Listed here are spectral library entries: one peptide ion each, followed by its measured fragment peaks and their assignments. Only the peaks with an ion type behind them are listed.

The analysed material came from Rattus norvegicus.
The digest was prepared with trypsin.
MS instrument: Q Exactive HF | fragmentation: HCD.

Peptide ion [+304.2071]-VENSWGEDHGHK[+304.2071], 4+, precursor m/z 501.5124
159.092	100	imm(W)
195.088	17	internal HG
225.098	11	internal DH-CO
253.093	8	internal DH
294.693	8	y2++
305.214	54	cleaved tag
323.203	8	y3++
376.288	24	a1
391.733	18	y4++
404.283	70	b1
439.158	10	internal GEDH
451.320	94	y1
505.331	9	a2
533.274	7	y7-H2O++
533.325	47	b2
542.279	21	y7++
588.379	21	y2
645.400	24	y3
647.368	36	b3
706.406	9	a4
716.389	7	b4-H2O
734.401	13	b4
Estimated probability: 0.99

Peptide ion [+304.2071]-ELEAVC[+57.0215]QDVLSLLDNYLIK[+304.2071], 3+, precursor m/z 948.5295
136.076	15	imm(Y)
305.214	25	cleaved tag
342.202	8	internal LLD
343.161	14	internal QDV
393.140	7	internal DNY
404.123	70	internal C[+57.0215]QD
406.261	9	a1
434.257	26	b1
451.320	93	y1
503.192	9	internal VC[+57.0215]QD
547.341	10	b2
564.404	39	y2
676.384	42	b3
677.487	17	y3
747.421	69	b4
818.493	12	a5
846.490	100	b5
1006.519	17	b6
1249.606	21	b8
Estimated probability: 0.99

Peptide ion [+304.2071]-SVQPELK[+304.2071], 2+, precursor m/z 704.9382
227.103	10	internal PE
228.134	6	internal VQ
305.214	63	cleaved tag
340.187	6	internal PEL
364.251	13	a1
392.246	85	b1
451.320	79	y1
463.320	24	a2
473.304	13	b2-H2O
491.315	58	b2
564.405	35	y2
591.379	29	a3
619.374	88	b3
693.446	9	y3
790.500	100	y4
817.475	5	a5
845.470	19	b5
900.548	5	y5-H2O
901.533	11	y5-NH3
958.549	7	b6
Estimated probability: 0.99

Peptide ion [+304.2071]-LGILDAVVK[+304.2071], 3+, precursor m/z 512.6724
143.118	5	internal GI-CO
159.076	4	internal DA-CO
171.113	4	internal GI
187.071	4	internal DA
201.123	2	internal LD-CO
229.118	27	internal LD
300.155	2	internal LDA
305.214	18	cleaved tag
342.202	2	internal ILD
390.303	6	a1
418.298	25	b1
447.325	2	a2
451.320	71	y1
475.320	66	b2
550.389	58	y2
560.410	20	a3
588.404	100	b3
649.456	7	y3
673.492	2	a4
701.488	11	b4
816.515	51	b5
887.553	17	b6
Estimated probability: 0.99

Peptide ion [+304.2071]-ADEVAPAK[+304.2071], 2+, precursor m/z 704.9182
305.214	30	cleaved tag
344.145	3	internal DEV
348.256	14	a1
376.251	26	b1
451.319	50	y1
491.278	51	b2
522.357	10	y2
592.326	17	a3
619.409	100	y3
620.321	75	b3
690.446	35	y4
691.394	18	a4
719.389	52	b4
762.432	5	a5
789.515	4	y5
790.426	43	b5
Estimated probability: 0.99